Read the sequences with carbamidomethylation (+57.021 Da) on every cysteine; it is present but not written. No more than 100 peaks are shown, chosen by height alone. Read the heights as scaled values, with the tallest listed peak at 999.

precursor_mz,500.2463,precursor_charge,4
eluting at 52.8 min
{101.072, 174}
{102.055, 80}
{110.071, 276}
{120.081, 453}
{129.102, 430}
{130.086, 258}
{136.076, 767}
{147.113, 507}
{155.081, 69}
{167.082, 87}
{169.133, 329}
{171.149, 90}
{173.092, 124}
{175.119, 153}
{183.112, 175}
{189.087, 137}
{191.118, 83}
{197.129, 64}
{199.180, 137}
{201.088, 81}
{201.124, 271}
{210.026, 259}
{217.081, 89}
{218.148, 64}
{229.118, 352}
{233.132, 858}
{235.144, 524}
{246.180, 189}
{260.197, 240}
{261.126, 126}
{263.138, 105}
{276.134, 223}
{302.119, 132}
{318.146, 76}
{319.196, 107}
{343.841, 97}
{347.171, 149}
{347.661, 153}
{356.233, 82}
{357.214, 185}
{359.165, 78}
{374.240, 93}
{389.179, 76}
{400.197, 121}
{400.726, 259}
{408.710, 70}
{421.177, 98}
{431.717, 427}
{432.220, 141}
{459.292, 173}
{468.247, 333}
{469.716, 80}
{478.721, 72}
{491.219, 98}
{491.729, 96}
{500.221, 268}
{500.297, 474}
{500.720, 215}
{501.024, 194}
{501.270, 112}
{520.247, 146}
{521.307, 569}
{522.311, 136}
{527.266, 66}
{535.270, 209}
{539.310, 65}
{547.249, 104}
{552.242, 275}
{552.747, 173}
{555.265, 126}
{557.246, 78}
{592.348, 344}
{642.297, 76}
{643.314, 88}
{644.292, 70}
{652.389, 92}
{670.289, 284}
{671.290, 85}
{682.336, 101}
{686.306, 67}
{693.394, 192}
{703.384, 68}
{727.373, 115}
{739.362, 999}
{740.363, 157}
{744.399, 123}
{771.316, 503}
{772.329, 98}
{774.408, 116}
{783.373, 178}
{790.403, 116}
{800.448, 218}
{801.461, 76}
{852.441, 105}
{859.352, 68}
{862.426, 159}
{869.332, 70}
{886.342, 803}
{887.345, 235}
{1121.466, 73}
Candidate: YVHKDETM(ox)TPSTAFQVK (0.99)
Precursor mass error: -0.2 ppm | Cleavages seen: 9 of 16 | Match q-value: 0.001 | Stretches of unproven order: Y1-V2, K4-D5, E6-S11
Annotated peaks: 136.076 immonium Y, 521.307 y4, 235.144 a2, 147.113 y1, 120.081 immonium F, 129.102 y1-H2O, 592.348 y5, 110.071 immonium H, 552.242 b9-H2O(2+), 130.086 y1-NH3, 693.394 y6, 246.180 y2, 357.214 y3-NH3, 101.072 immonium Q, 552.747 b9-H2O(2+) 13C, 347.171 internal AFQ, 522.311 y4 13C, 400.197 b3, 263.138 b2, 374.240 y3, 643.314 b5, 102.055 immonium E, 644.292 b11-H2O(2+)
Likely co-fragmented peptide: M(ox)IGFSETAK (2+, m/z 500.24): 218.148 y2, 261.126 b2, 318.146 b3, 319.196 y3, 535.270 y5, 682.336 y6, 739.362 y7, 852.441 y8

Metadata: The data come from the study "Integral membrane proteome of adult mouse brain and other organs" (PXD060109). The sample was sourced from Mus musculus. Sample details: genotype: wild type; material: forebrain; extract: integral membrane fraction (carbonate-extracted); time: adult. Protease for the digest: trypsin.